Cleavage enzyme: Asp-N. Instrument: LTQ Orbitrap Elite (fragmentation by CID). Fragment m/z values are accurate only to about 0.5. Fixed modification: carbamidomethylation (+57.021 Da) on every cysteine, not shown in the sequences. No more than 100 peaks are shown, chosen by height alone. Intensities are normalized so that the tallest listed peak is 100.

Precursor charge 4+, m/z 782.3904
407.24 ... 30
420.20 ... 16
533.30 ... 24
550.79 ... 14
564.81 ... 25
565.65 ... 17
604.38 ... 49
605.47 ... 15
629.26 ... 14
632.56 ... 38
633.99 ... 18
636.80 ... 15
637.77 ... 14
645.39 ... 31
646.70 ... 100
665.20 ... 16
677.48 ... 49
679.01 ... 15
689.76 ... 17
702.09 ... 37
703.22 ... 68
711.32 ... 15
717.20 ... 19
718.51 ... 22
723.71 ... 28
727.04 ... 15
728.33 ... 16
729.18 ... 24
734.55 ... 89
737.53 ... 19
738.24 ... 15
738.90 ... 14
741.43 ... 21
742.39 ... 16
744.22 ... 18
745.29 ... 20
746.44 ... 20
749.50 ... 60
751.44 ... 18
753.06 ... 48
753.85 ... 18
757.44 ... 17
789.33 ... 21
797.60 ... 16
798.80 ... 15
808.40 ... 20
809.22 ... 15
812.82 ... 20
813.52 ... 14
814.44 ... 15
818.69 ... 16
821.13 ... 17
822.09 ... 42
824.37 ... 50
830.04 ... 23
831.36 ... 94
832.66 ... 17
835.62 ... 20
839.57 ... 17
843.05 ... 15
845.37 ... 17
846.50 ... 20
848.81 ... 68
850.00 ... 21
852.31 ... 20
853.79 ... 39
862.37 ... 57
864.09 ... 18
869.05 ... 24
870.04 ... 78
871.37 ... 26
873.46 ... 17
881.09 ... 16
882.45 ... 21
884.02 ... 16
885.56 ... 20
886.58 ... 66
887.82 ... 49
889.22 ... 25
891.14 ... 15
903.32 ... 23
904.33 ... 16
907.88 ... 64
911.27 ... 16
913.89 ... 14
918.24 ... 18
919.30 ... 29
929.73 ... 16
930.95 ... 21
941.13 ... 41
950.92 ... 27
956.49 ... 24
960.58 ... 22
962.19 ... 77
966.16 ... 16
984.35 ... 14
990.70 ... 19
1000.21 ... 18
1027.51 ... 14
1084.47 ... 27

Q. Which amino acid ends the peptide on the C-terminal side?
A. G = glycine.

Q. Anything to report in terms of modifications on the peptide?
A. Affirmative: oxidation on M16.

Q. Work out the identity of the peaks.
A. 420.20 (y4) | 533.30 (y5 +I) | 604.38 (y6 +A) | 677.48 (y13^2) | 862.37 (y16^2 +QQL) | 1000.21 (y18^2 +YL) | 824.37 (y22^3) | 870.04 (y23^3 +H) | 962.19 (y25^3 +YL) | 813.52 (b6) | 960.58 (b7 +F) | 831.36 (b13^2) | 407.24 (b3 or b6^2) | 605.47 (y6 isotope)

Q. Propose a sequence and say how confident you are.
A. DQYLHRFPAYLQQLSM(+15.99)ESNGKAITRSG (0.99)

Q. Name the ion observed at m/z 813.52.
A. m/z 813.52 is assigned as b6, that is, the first 6 residues (DQYLHR), charge 1+.

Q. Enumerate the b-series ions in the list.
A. b6, b7 and b13.

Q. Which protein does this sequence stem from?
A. Glucose-6-phosphate isomerase (pgi1, P78917), residues 347 to 373.

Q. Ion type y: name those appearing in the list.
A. y4, y5, y6, y13, y16, y18, y22, y23 and y25.